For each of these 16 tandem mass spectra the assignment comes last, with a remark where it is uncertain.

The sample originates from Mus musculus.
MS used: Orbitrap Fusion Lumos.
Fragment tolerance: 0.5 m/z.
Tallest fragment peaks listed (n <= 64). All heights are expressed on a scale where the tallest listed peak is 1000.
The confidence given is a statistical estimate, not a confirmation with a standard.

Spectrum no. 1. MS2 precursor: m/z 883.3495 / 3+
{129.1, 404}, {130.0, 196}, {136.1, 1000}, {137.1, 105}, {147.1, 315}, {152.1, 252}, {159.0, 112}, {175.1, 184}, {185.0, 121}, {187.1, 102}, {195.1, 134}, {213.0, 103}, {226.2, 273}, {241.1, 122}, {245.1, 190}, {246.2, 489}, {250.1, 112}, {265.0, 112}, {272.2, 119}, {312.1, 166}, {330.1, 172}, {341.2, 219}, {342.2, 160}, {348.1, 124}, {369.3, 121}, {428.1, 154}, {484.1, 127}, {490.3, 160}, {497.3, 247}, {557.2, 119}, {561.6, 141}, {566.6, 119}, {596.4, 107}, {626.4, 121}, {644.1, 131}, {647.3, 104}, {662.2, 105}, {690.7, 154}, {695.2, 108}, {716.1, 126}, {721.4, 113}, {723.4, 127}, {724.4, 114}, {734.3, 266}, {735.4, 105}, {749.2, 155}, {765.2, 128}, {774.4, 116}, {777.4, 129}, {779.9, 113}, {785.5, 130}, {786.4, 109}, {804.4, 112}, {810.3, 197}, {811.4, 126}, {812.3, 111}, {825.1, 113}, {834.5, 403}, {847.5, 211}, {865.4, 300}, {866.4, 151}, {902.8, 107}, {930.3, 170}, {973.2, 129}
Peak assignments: 147.1 y1 | 246.2 y2 | 490.3 y4 | 734.3 y6 | 847.5 y7 | 749.2 y12(2+) | 226.2 b2 | 341.2 b3 | 497.3 b5 | 129.1 y1-H2O | 735.4 y6 M+1
Peptide: KPDGVKES(ph)TESS(ph)NTT(ph)IEDEDVK (very low); else KPDGVKES(ph)TESSNT(ph)T(ph)IEDEDVK (very low); else KPDGVKESTES(ph)S(ph)NTT(ph)IEDEDVK (very low); else KPDGVKES(ph)TES(ph)SNTT(ph)IEDEDVK (very low)

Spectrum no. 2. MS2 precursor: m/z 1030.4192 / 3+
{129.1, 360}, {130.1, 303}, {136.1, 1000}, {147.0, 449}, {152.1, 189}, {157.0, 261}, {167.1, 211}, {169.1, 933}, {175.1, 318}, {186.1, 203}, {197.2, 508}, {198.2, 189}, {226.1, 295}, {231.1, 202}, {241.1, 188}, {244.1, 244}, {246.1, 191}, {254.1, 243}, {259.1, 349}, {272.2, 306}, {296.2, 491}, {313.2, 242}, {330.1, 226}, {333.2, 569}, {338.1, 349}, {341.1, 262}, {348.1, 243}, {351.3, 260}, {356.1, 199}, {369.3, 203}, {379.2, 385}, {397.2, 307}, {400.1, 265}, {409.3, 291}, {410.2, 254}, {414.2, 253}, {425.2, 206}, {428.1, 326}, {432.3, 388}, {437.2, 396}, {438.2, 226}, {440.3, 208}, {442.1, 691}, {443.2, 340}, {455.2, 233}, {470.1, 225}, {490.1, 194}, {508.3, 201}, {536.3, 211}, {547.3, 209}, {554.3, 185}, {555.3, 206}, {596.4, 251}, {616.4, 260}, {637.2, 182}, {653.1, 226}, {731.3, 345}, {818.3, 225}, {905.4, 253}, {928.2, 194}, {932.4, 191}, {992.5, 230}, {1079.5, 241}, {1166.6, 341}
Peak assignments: no ion series assigned
Peptide: no peptide assigned

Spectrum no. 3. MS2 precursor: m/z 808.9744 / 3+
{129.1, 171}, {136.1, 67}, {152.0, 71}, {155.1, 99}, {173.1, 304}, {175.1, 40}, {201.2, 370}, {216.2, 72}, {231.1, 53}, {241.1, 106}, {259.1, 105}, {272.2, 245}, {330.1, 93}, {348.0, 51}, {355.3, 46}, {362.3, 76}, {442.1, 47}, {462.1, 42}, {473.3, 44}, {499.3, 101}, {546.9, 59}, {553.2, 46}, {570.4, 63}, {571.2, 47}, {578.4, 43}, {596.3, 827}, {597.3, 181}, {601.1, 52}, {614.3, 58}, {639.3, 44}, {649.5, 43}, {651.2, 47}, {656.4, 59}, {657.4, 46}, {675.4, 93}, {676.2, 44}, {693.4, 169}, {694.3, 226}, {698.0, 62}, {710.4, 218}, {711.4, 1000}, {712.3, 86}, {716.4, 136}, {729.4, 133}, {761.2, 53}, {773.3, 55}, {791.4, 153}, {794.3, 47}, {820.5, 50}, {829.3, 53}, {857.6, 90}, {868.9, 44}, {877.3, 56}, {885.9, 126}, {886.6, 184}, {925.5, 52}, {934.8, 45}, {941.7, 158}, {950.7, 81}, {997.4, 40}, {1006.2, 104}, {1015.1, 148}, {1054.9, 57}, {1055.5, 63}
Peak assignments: 362.3 y3 | 716.4 y6 | 201.2 b2 | 330.1 b3 | 129.1 y1-H2O | 473.3 y4-H2O | 941.7 y8-H3PO4 | 794.3 y14-H3PO4(2+) | 934.8 y17-H3PO4(2+) | 173.1 a2
Peptide: AEEEGGS(ph)EEEGSDRS(ph)PQESKK (moderate); else AEEEGGS(ph)EEEGSDRSPQES(ph)KK (very low); else AEEEGGS(ph)EEEGS(ph)DRSPQESKK (very low)
From protein: Neurofilament medium polypeptide (Nefm, P08553)

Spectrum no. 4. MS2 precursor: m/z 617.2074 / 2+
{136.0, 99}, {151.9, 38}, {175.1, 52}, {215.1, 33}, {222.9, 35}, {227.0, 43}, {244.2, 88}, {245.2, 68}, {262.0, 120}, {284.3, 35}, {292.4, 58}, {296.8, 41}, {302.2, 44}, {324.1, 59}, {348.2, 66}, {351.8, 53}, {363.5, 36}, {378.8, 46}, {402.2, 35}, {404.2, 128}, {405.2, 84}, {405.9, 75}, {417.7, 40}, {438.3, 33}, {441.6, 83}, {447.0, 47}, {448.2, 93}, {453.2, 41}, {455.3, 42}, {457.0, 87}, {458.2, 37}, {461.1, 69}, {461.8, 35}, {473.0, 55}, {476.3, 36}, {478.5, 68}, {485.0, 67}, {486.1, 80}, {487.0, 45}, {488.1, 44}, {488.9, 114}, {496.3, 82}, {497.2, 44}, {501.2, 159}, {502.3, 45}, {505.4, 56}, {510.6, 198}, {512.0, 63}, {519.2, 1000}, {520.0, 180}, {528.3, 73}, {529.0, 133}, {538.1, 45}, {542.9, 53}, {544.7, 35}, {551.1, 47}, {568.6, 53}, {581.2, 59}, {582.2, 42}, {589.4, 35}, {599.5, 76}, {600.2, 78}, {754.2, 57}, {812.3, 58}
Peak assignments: 175.1 y1 | 262.0 y2 | 600.2 b5
Peptide: HAS(ph)GS(ph)GGSGGGSR (very low); else HAS(ph)GSGGS(ph)GGGSR (very low); else HAS(ph)GSGGSGGGS(ph)R (very low); else HASGS(ph)GGS(ph)GGGSR (very low)
From protein: Coiled-coil domain-containing protein 85A (Ccdc85a, Q5SP85)

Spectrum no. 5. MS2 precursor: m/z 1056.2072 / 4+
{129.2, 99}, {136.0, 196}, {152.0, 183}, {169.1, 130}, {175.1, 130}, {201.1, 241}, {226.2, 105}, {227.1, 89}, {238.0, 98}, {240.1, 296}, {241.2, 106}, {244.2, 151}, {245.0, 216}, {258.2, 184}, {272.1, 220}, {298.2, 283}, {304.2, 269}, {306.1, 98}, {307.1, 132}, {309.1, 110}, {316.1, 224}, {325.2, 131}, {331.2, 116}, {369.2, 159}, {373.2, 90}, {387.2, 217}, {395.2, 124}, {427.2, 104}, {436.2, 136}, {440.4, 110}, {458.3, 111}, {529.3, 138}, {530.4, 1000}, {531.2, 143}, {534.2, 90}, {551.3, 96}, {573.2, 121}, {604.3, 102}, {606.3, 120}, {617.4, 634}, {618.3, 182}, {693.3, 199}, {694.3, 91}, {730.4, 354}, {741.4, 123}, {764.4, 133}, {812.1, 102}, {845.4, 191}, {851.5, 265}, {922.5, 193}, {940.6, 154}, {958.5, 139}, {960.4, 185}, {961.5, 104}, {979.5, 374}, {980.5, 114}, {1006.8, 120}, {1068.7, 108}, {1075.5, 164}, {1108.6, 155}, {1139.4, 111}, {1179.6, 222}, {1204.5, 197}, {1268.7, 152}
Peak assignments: no ion series assigned
Peptide: no confident match

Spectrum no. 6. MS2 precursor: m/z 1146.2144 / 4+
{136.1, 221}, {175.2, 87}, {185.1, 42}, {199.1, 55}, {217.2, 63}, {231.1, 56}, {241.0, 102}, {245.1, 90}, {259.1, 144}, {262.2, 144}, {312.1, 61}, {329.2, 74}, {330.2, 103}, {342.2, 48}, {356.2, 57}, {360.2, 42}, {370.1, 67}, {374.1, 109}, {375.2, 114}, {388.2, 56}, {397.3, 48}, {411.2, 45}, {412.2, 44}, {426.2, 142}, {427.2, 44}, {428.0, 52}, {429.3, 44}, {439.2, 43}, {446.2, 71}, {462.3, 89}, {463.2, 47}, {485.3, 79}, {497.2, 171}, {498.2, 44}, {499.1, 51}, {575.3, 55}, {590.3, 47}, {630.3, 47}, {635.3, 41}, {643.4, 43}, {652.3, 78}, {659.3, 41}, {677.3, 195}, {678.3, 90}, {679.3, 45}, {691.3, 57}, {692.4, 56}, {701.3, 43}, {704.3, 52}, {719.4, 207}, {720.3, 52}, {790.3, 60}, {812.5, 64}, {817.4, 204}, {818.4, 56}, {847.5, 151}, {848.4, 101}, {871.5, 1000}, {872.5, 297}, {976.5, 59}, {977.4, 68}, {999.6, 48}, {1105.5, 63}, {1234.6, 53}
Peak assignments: no ion series assigned
Peptide: no peptide assigned

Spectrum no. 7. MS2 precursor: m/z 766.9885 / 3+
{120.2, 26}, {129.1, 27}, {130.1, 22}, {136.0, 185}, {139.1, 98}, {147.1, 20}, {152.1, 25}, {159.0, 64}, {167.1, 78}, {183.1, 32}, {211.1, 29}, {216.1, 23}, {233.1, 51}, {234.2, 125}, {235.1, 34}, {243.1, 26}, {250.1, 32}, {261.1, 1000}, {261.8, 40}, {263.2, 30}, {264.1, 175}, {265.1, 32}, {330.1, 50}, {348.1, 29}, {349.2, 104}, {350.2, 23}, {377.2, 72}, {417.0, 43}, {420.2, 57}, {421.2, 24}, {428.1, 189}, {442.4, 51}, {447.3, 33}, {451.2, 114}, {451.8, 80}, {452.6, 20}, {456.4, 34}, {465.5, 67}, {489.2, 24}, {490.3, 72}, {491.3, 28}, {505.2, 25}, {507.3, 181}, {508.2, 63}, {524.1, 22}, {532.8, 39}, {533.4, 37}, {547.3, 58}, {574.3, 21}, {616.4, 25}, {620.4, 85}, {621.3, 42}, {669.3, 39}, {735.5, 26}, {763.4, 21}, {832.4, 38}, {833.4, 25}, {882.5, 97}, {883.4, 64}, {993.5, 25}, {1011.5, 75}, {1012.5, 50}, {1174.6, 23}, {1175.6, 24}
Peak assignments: 147.1 y1 | 234.2 y2 | 349.2 y3 | 420.2 y4 | 507.3 y5 | 620.4 y6 | 882.5 y8 | 1011.5 y9 | 1174.6 y10 | 216.1 y2-H2O | 489.2 y5-H2O | 993.5 y9-H2O | 735.5 y13-H3PO4(2+) | 167.1 b2-H3PO4 | 264.1 b3-H3PO4 | 377.2 b4-H3PO4 | 547.3 b6-H3PO4 | 763.4 b8-H3PO4 | 120.2 imm. F | 136.0 imm. Y | 350.2 y3 M+1 | 508.2 y5 M+1 | 621.3 y6 M+1 | 883.4 y8 M+1 | 1012.5 y9 M+1
Peptide: S(ph)PPLLGSES(ph)PYEDFLSADSK (high); else SPPLLGS(ph)ES(ph)PYEDFLSADSK (very low)
Mass error: +2.4 ppm
Backbone bonds with an ion: 9 of 19
From protein: Microtubule-associated protein 1B (Map1b, P14873)

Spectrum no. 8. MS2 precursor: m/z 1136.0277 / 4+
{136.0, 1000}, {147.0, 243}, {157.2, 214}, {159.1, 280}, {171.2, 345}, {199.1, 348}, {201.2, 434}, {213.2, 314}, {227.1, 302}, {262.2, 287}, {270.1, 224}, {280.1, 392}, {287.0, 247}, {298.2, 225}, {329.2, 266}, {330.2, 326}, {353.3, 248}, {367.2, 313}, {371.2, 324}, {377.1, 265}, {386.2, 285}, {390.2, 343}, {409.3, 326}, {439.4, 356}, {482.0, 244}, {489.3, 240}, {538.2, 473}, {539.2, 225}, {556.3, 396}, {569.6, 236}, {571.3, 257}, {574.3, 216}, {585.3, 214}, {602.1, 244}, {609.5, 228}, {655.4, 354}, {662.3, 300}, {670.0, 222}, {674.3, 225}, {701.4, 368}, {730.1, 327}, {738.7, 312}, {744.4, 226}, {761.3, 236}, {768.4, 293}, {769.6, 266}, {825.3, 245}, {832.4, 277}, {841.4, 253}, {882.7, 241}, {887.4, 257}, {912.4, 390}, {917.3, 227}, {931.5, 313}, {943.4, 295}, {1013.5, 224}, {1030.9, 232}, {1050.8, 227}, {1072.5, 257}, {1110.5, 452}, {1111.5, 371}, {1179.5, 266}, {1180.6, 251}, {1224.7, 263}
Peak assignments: 147.0 y1 | 262.2 y2 | 409.3 y3 | 538.2 y4 | 825.3 y7 | 912.4 y8 | 1013.5 y9 | 1110.5 y10 | 744.4 y13(2+) | 171.2 b2 | 270.1 b3 | 371.2 b4 | 556.3 b6 | 655.4 b7 | 768.4 b8 | 931.5 b9 | 1179.5 y11-H3PO4 | 353.3 b4-H2O | 1224.7 b12-H2O | 136.0 imm. Y | 539.2 y4 M+1 | 1180.6 y11-H3PO4 M+1
Peptide: AVVTGQVLYVPDPEYVSSVESSPSLS(ph)PVSPLS(ph)PTSSEAEFDK (very low); else AVVTGQVLYVPDPEYVSSVESS(ph)PSLSPVSPLS(ph)PTSSEAEFDK (very low); else AVVTGQVLYVPDPEYVS(ph)SVESSPSLSPVSPLS(ph)PTSSEAEFDK (very low); else AVVTGQVLYVPDPEYVSS(ph)VESSPSLSPVSPLS(ph)PTSSEAEFDK (very low)

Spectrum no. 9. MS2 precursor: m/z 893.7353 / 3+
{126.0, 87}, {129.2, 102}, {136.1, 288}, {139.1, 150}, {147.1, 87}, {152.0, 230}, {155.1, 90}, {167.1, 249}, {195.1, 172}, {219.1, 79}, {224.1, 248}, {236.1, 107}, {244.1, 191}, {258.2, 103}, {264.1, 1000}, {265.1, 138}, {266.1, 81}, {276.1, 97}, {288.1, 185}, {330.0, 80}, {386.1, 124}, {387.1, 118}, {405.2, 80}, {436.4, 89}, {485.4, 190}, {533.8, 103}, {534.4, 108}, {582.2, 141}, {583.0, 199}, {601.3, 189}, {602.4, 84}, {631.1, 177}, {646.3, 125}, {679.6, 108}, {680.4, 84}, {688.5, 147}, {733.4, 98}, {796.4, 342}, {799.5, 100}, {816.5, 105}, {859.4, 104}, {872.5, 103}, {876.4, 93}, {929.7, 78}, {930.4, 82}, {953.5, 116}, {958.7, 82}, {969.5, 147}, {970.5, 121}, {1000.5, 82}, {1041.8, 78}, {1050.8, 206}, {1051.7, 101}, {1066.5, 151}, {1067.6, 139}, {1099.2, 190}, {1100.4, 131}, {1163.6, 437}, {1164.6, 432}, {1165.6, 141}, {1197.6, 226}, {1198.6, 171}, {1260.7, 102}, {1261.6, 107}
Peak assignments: 147.1 y1 | 276.1 y2 | 405.2 y3 | 601.3 y5 | 688.5 y6 | 816.5 y7 | 953.5 y8 | 1197.6 y10 | 930.4 y17(2+) | 958.7 y18(2+) | 1050.8 y20(2+) | 1099.2 y21(2+) | 219.1 b2 | 386.1 b3 | 129.2 y1-H2O | 258.2 y2-H2O | 799.5 y7-NH3 | 288.1 b3-H3PO4 | 796.4 b23-H2O(3+) or b23-NH3(3+) | 602.4 y5 M+1 | 1198.6 y10 M+1
Peptide: M(ox)AS(ph)PPPSGPPSAAHTPFHQSPVEEK (very high)
Mass error: +0.2 ppm
Backbone bonds with an ion: 14 of 24
From protein: Microtubule-associated protein 1A (Map1a, Q9QYR6)

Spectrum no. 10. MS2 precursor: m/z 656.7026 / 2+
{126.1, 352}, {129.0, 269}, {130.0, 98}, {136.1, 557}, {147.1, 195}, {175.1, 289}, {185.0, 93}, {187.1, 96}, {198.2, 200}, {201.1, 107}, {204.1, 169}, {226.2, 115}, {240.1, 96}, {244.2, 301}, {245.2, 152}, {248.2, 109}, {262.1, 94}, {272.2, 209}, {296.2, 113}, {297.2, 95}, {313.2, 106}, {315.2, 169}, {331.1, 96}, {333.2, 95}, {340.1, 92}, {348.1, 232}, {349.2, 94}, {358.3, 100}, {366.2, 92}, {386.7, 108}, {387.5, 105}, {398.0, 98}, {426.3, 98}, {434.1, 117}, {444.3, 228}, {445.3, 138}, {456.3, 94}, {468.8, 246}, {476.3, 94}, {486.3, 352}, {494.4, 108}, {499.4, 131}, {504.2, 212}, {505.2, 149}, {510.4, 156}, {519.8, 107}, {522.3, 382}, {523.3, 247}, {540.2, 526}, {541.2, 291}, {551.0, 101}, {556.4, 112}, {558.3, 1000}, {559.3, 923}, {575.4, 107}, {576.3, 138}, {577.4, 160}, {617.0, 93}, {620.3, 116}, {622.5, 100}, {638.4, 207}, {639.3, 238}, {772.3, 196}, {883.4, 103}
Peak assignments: 147.1 y1 | 204.1 y2 | 333.2 y3 | 577.4 y5 | 296.2 b3 | 129.0 y1-H2O | 187.1 y2-NH3 | 315.2 y3-H2O | 198.2 b3-H3PO4
Peptide: GS(ph)AEGS(ph)SDEEGK (low); else GSAEGS(ph)S(ph)DEEGK (very low); else GS(ph)AEGSS(ph)DEEGK (very low)
From protein: Hepatoma-derived growth factor (Hdgf, P51859)

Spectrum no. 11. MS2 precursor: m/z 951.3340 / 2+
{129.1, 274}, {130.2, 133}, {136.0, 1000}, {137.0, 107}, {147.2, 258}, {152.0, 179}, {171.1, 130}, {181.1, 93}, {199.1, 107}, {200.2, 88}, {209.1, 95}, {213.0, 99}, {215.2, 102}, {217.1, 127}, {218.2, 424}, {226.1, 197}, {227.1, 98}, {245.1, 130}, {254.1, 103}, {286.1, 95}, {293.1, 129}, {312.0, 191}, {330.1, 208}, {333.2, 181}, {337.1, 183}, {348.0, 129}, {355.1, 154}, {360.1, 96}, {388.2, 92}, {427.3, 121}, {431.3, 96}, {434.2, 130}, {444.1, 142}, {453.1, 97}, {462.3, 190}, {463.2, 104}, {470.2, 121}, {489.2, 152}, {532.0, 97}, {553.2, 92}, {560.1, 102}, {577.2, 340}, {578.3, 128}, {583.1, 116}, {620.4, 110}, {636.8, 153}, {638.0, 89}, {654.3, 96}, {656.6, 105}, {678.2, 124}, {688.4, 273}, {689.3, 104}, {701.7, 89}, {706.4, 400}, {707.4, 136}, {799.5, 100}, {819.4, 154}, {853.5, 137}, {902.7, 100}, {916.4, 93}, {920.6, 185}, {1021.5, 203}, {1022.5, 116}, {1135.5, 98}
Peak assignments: 147.2 y1 | 218.2 y2 | 333.2 y3 | 462.3 y4 | 577.2 y5 | 706.4 y6 | 819.4 y7 | 920.6 y8 | 1021.5 y9 | 1135.5 y10 | 217.1 b2 | 129.1 y1-H2O | 199.1 b2-H2O | 286.1 b3-H3PO4 | 578.3 y5 M+1 | 707.4 y6 M+1 | 1022.5 y9 M+1
Peptide: ESS(ph)DS(ph)TNTTIEDEDAK (very low); else ESSDS(ph)T(ph)NTTIEDEDAK (very low); else ESS(ph)DST(ph)NTTIEDEDAK (very low); else ES(ph)SDS(ph)TNTTIEDEDAK (very low)
From protein: Calcium/calmodulin-dependent protein kinase type II subunit beta (Camk2b, P28652)

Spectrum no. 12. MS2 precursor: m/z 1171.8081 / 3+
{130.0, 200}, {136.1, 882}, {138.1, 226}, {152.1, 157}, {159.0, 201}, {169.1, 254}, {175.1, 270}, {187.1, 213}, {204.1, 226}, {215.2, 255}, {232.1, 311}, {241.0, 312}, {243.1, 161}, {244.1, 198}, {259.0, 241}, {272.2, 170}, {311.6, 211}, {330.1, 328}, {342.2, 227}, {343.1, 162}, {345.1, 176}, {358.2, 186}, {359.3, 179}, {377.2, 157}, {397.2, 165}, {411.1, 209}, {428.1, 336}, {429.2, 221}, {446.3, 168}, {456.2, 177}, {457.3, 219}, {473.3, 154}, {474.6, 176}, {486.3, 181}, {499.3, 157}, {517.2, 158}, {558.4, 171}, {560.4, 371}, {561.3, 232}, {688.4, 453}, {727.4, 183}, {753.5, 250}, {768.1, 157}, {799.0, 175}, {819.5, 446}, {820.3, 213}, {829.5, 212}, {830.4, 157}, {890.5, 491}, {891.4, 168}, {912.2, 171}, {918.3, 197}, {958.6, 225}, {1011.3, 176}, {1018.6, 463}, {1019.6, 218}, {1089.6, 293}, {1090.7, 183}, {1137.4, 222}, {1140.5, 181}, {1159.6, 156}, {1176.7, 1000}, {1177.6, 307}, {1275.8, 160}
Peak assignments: 175.1 y1 | 232.1 y2 | 473.3 y4 | 560.4 y5 | 688.4 y6 | 819.5 y7 | 890.5 y8 | 1018.6 y9 | 1176.7 y11 | 1275.8 y12 | 215.2 b2 | 457.3 b4 | 829.5 b7 | 958.6 b8 | 1140.5 b10-H3PO4 | 1089.6 y10 or y20-H3PO4(2+) | 891.4 y8 M+1 | 1019.6 y9 M+1 | 1177.6 y11 M+1
Peptide: VDIEENEEIS(ph)S(ph)EEEEETSVSAQAMQSQIGR (very low); else VDIEENEEIS(ph)SEEEEET(ph)SVSAQAMQSQIGR (very low); else VDIEENEEIS(ph)SEEEEETS(ph)VSAQAMQSQIGR (very low); else VDIEENEEISS(ph)EEEEET(ph)SVSAQAMQSQIGR (very low)

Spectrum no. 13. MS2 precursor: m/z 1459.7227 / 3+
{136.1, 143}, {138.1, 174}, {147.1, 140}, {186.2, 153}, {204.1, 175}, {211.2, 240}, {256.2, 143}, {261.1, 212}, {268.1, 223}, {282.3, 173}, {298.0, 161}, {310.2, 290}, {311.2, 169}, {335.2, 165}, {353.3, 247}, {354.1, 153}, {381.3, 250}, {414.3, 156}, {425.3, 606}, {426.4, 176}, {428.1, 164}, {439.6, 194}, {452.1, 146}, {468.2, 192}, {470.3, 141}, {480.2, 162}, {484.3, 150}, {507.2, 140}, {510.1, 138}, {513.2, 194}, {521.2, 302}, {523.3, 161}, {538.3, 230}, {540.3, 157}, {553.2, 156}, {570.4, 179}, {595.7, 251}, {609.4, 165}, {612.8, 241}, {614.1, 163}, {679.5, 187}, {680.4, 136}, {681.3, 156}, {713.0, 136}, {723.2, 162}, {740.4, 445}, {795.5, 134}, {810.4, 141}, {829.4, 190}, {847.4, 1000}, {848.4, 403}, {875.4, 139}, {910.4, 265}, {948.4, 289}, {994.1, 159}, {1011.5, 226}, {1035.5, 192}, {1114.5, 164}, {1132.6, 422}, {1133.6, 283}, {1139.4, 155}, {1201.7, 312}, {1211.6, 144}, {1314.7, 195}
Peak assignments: no ion series assigned
Peptide: no confident match

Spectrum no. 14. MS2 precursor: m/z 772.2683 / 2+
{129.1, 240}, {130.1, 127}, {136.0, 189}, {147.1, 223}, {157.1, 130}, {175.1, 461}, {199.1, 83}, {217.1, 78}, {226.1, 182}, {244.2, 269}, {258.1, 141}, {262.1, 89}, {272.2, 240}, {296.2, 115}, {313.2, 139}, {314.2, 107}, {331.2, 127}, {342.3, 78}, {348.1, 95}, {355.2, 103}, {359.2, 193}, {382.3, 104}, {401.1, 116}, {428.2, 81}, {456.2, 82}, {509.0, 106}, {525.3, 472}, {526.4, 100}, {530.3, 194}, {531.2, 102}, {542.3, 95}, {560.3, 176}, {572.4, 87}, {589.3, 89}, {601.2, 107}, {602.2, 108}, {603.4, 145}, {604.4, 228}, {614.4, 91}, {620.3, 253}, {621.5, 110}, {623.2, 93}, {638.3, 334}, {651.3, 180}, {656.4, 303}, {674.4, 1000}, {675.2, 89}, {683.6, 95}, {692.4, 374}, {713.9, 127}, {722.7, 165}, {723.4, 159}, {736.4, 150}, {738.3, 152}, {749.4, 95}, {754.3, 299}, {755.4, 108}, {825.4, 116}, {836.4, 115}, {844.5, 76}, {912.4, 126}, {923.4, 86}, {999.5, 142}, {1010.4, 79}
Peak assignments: 359.2 y3 | 623.2 y5 | 754.3 b9 | 342.3 y3-NH3 | 428.2 y4-H3PO4 | 525.3 y5-H3PO4 | 692.4 y6-H3PO4 | 749.4 y7-H3PO4 | 836.4 y8-H3PO4 | 923.4 y9-H3PO4 | 1010.4 y10-H3PO4 | 331.2 b4-H2O | 147.1 a2 | 157.1 b2-H2O or y1-H2O | 175.1 y1 or b2 | 244.2 b3-H2O or y2-H2O | 262.1 b3 or y2 | 723.4 precursor-H3PO4(2+) | 755.4 b9 M+1
Peptide: SSSSSSSSGS(ph)PS(ph)PSR (low); else SS(ph)SSSSSSGSPS(ph)PSR (very low); else S(ph)SSSSSSSGSPS(ph)PSR (very low); else SSSSSSSS(ph)GSPS(ph)PSR (very low)
From protein: RNA-binding protein with serine-rich domain 1 (Rnps1, Q99M28)

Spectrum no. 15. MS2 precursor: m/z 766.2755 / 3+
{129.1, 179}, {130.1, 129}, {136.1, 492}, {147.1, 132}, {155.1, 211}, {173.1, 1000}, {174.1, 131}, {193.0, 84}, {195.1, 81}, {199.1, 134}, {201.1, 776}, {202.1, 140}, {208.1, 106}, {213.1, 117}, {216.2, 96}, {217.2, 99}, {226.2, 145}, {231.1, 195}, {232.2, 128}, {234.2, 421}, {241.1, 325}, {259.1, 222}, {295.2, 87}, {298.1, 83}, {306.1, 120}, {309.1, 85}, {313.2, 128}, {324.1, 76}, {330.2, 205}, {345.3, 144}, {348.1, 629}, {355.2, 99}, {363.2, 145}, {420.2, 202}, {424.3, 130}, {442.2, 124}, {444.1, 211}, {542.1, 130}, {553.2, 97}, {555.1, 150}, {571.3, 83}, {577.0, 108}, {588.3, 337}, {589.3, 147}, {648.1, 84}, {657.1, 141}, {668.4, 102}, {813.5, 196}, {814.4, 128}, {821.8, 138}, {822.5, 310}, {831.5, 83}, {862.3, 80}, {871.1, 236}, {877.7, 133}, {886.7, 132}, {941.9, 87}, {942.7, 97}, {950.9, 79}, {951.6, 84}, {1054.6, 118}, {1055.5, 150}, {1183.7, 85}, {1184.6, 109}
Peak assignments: 147.1 y1 | 234.2 y2 | 363.2 y3 | 588.3 y5 | 201.1 b2 | 330.2 b3 | 129.1 y1-H2O | 216.2 y2-H2O | 217.2 y2-NH3 | 571.3 y5-NH3 | 813.5 y7-H3PO4 | 577.0 y10-H3PO4(2+) | 173.1 a2 | 589.3 y5 M+1 | 814.4 y7-H3PO4 M+1
Peptide: AEEEGGSEEEGS(ph)DRS(ph)PQESK (moderate); else AEEEGGS(ph)EEEGSDRS(ph)PQESK (very low); else AEEEGGS(ph)EEEGS(ph)DRSPQESK (very low)
From protein: Neurofilament medium polypeptide (Nefm, P08553)

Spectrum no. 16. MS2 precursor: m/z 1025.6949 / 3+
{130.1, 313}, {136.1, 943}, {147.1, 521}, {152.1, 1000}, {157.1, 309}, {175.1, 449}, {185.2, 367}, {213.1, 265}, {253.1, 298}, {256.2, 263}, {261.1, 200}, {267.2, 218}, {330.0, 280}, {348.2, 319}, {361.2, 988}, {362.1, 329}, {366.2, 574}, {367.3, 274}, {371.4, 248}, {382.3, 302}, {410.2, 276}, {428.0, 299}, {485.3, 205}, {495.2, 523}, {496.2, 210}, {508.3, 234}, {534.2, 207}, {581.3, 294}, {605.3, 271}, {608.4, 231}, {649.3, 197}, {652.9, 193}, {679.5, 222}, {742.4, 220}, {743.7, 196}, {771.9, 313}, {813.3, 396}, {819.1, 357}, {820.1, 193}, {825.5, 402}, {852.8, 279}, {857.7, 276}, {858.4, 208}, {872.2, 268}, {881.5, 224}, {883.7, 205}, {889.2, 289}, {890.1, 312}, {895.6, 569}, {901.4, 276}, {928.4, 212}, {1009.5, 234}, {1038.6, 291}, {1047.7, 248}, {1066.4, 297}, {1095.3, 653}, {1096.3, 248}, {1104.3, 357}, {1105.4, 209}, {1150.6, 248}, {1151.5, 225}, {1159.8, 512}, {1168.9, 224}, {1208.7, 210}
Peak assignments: 175.1 y1 | 361.2 y3 | 605.3 y5 | 742.4 y6 | 366.2 b3 | 495.2 b4 | 608.4 b5 | 157.1 y1-H2O | 348.2 b3-H2O | 679.5 b11-H3PO4(2+) | 858.4 b15-H3PO4(2+) | 362.1 y3 M+1 | 496.2 b4 M+1
Peptide: LDHELS(ph)LDRES(ph)EAGTGS(ph)S(ph)EHEDGER (low); else LDHELS(ph)LDRES(ph)EAGT(ph)GSS(ph)EHEDGER (very low); else LDHELS(ph)LDRES(ph)EAGT(ph)GS(ph)SEHEDGER (very low); else LDHELS(ph)LDRESEAGT(ph)GS(ph)S(ph)EHEDGER (very low)
From protein: DmX-like protein 2 (Dmxl2, Q8BPN8)